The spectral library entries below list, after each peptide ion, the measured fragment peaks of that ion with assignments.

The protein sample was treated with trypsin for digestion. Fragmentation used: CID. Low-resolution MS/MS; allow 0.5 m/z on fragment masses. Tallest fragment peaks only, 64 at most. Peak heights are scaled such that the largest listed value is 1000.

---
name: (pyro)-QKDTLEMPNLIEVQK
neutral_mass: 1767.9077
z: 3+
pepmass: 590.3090
moz: [308.7, 343.1, 415.3, 456.2, 462.3, 470.9, 503.4, 504.5, 520.7, 524.3, 528.0, 534.3, 536.3, 537.0, 545.2, 546.3, 550.9, 563.3, 567.6, 568.6, 569.3, 570.3, 571.4, 572.3, 573.4, 574.4, 577.3, 578.8, 580.5, 581.2, 611.3, 616.4, 617.4, 624.7, 625.5, 633.6, 657.6, 662.6, 680.4, 681.5, 696.7, 698.4, 699.4, 705.1, 710.6, 716.0, 729.5, 748.2, 811.4, 812.4, 827.5, 828.8, 829.4, 830.4, 843.6, 923.7, 940.6, 941.6, 963.6, 964.5, 1040.1, 1040.9, 1041.6, 1153.6]
intensity: [55, 33, 28, 44, 183, 1000, 299, 28, 52, 42, 99, 29, 307, 193, 28, 43, 47, 44, 77, 37, 94, 32, 28, 126, 89, 29, 581, 59, 56, 75, 55, 379, 75, 29, 28, 64, 39, 29, 62, 27, 30, 523, 98, 65, 105, 30, 115, 34, 79, 47, 28, 51, 441, 110, 63, 42, 149, 35, 41, 58, 32, 51, 32, 65]
assignment: [null, null, "b7++", "b4", null, "y8++", "y4", "y4 isotope", null, null, null, null, "y9++", null, null, null, null, null, null, null, "b5", "b5 isotope", null, null, null, null, "b10++", null, null, null, null, "y5", "y5 isotope", null, null, null, null, null, "b6-H2O", "b6-H2O isotope", null, "b6 or b12++", null, null, null, null, "y6", null, null, null, null, null, "b7 or y14++", null, "y7", null, "y8", "y8 isotope", null, null, null, null, null, "b10"]
Confidence: firm, 99%

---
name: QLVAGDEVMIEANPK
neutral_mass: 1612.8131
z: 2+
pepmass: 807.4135
moz: [244.4, 323.3, 324.1, 341.2, 358.3, 412.2, 429.3, 445.3, 558.3, 559.3, 566.5, 573.3, 649.1, 650.0, 671.6, 673.4, 686.9, 694.0, 695.3, 718.9, 734.6, 740.5, 747.8, 755.5, 763.3, 765.9, 767.6, 770.9, 776.5, 778.6, 779.8, 784.7, 786.3, 789.1, 789.9, 790.6, 794.6, 795.5, 797.9, 798.7, 901.6, 902.6, 921.6, 924.0, 925.5, 926.7, 1029.9, 1030.7, 1039.0, 1039.7, 1056.7, 1096.3, 1145.6, 1167.7, 1202.7, 1203.6, 1239.6, 1256.8, 1273.7, 1274.6, 1353.8, 1370.8, 1372.7, 1373.9]
intensity: [44, 34, 47, 63, 85, 40, 122, 30, 152, 30, 34, 33, 48, 72, 103, 40, 37, 43, 40, 32, 63, 36, 35, 52, 45, 39, 63, 43, 40, 54, 42, 45, 82, 280, 54, 48, 62, 60, 112, 1000, 100, 44, 37, 30, 30, 41, 37, 141, 51, 80, 57, 32, 83, 56, 221, 89, 54, 85, 277, 81, 35, 51, 153, 104]
assignment: ["y2", "b3-H2O", "b3-NH3", null, "y3", null, "y4", null, "y5", "y5 isotope", "b6-H2O", "y10++", null, null, "y6", null, "y13++", null, "b7-H2O", null, null, null, null, null, null, null, null, null, null, null, null, null, null, null, null, null, "b8-H2O", null, null, "p-H2O++", "y8", "y8 isotope", null, null, "b9-H2O", null, null, "y9", null, "b10-NH3", "b10", null, "y10", "b11-H2O", "y11", "y11 isotope", "b12-NH3", "b12", "y12", "y12 isotope", "b13-NH3", "b13", "y13", "y13 isotope"]
Confidence: firm, 99%

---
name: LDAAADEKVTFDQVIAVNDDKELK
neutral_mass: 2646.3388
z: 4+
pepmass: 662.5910
moz: [229.1, 325.1, 476.3, 477.3, 490.4, 492.4, 517.4, 539.4, 549.2, 567.5, 572.7, 591.5, 598.7, 604.7, 618.4, 619.4, 622.8, 624.0, 626.5, 631.4, 633.4, 634.3, 635.3, 636.7, 640.5, 644.1, 645.1, 646.1, 647.2, 648.1, 649.0, 650.3, 651.3, 652.0, 653.1, 686.7, 691.9, 697.9, 698.7, 703.4, 730.5, 736.3, 737.7, 744.2, 752.5, 753.8, 760.0, 778.4, 783.8, 801.1, 806.6, 807.4, 808.3, 814.6, 817.7, 826.4, 839.6, 845.7, 849.3, 868.2, 878.4, 879.1, 917.9, 1080.8]
intensity: [28, 14, 95, 25, 14, 15, 12, 16, 12, 13, 24, 12, 12, 13, 19, 20, 16, 21, 16, 12, 19, 19, 29, 18, 14, 116, 150, 25, 24, 14, 15, 18, 17, 12, 21, 14, 55, 72, 12, 18, 16, 81, 15, 22, 20, 15, 341, 13, 254, 17, 14, 1000, 18, 15, 47, 14, 14, 409, 28, 50, 27, 21, 17, 13]
assignment: ["b2", null, null, null, null, null, null, null, null, null, null, null, null, null, null, null, null, null, null, null, null, null, null, null, null, null, null, null, null, null, null, null, null, null, null, null, null, "y18+++", null, null, null, "y19+++", null, null, "b14++", null, "y20+++", null, "y21+++", null, null, "y22+++", null, null, "y14++", null, null, "y23+++", null, "y15++", null, null, null, null]
Confidence: firm, 99%

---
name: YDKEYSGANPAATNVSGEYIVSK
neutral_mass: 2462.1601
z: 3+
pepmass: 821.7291
moz: [528.5, 542.5, 598.8, 600.2, 609.6, 634.2, 635.1, 642.9, 660.9, 671.1, 675.9, 676.5, 685.2, 699.4, 709.8, 710.4, 718.7, 724.6, 733.5, 738.4, 742.0, 751.7, 754.5, 756.4, 757.7, 766.4, 769.3, 774.8, 775.5, 777.0, 778.1, 783.0, 786.7, 791.7, 795.5, 796.4, 803.5, 804.8, 810.1, 810.9, 811.6, 813.6, 882.5, 883.5, 884.5, 914.4, 915.7, 981.6, 982.7, 1000.9, 1001.8, 1028.5, 1029.6, 1066.1, 1067.3, 1107.0, 1115.9, 1116.6, 1131.1, 1196.8, 1197.7, 1223.4, 1251.7, 1267.6]
intensity: [78, 78, 99, 111, 92, 82, 89, 185, 80, 88, 124, 109, 73, 121, 96, 68, 552, 156, 141, 95, 90, 86, 79, 83, 163, 98, 122, 65, 301, 85, 166, 595, 136, 892, 294, 140, 260, 111, 107, 332, 104, 99, 1000, 323, 158, 91, 66, 171, 154, 139, 76, 147, 131, 188, 71, 273, 160, 96, 118, 247, 94, 65, 149, 187]
assignment: [null, null, "b11++ or y11++", null, "y5", null, null, null, null, null, null, null, "b13++", "b5", null, null, "y14++", null, null, "y6", "b14++", null, null, null, null, null, null, null, "y15++", null, null, null, null, "b15++", "y7", "y7 isotope", null, null, null, "y16++", null, null, "y8", "y8 isotope", null, "b8", null, "y9", null, null, null, "b9", null, "b20++", null, null, "b21++", null, null, null, null, null, null, "b12"]
Confidence: firm, 99%